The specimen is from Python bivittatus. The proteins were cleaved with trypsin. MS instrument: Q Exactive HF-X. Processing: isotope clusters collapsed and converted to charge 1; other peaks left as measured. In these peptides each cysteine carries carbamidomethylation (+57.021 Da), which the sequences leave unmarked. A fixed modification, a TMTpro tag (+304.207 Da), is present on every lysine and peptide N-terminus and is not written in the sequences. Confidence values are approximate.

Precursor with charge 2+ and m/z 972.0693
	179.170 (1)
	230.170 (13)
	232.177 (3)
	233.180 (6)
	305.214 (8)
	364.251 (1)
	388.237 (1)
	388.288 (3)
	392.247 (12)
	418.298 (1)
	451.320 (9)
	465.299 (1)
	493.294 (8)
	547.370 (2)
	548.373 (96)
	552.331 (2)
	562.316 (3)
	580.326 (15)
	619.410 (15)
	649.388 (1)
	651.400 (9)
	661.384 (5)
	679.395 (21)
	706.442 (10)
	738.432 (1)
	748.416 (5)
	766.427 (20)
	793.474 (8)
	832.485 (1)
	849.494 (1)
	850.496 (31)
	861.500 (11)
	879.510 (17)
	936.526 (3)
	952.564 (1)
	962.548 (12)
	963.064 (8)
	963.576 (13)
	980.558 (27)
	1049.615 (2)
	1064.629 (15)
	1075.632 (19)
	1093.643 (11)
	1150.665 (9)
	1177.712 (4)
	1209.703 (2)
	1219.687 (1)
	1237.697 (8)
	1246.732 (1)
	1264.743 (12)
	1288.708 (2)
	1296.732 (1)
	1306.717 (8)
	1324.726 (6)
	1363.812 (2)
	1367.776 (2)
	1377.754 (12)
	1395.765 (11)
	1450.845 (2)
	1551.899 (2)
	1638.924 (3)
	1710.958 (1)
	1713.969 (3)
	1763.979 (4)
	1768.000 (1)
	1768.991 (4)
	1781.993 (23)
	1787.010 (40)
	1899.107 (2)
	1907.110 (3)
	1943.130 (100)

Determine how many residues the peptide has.
A total of 14 residues.

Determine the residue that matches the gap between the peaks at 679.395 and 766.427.
It works out to 87.032, which fits serine (S) (residue mass 87.032).

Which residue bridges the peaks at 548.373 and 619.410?
The separation is 71.037, consistent with alanine (A) at residue mass 71.037.

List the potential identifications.
#1 STSVSLTIGSSAPK 0.99

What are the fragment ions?
y1 at 451.320 | y2 at 548.373 | y3 at 619.410 | y4 at 706.442 | y5 at 793.474 | y6 at 850.496 | y7 at 963.576 | y8 at 1064.629 | y9 at 1177.712 | y10 at 1264.743 | y11 at 1363.812 | y12 at 1450.845 | y13 at 1551.899 | b1 at 392.247 | b2 at 493.294 | b3 at 580.326 | b4 at 679.395 | b5 at 766.427 | b6 at 879.510 | b7 at 980.558 | b8 at 1093.643 | b9 at 1150.665 | b10 at 1237.697 | b11 at 1324.726 | b12 at 1395.765 | y6-H2O at 832.485 | y10-H2O at 1246.732 | b3-H2O at 562.316 | b4-H2O at 661.384 | b5-H2O at 748.416 | b6-H2O at 861.500 | b7-H2O at 962.548 | b8-H2O at 1075.632 | b10-H2O at 1219.687 | b11-H2O at 1306.717 | b12-H2O at 1377.754 | a1 at 364.251 | a2 at 465.299 | a3 at 552.331 | a4 at 651.400 | a5 at 738.432 | a7 at 952.564 | a10 at 1209.703 | a11 at 1296.732 | a12 at 1367.776 | prec-H2O(2+) at 963.064 | prec at 1943.130 | intact tag at 305.214

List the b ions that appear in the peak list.
b1, b2, b3, b4, b5, b6, b7, b8, b9, b10, b11 and b12.

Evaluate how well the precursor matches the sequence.
Theory gives m/z 972.0689; the error is then +0.4 ppm.

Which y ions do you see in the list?
y1, y2, y3, y4, y5, y6, y7, y8, y9, y10, y11, y12 and y13.

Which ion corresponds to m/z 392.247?
m/z: 392.247 | Ion: b1 | Description: the first residue (S), charge 1+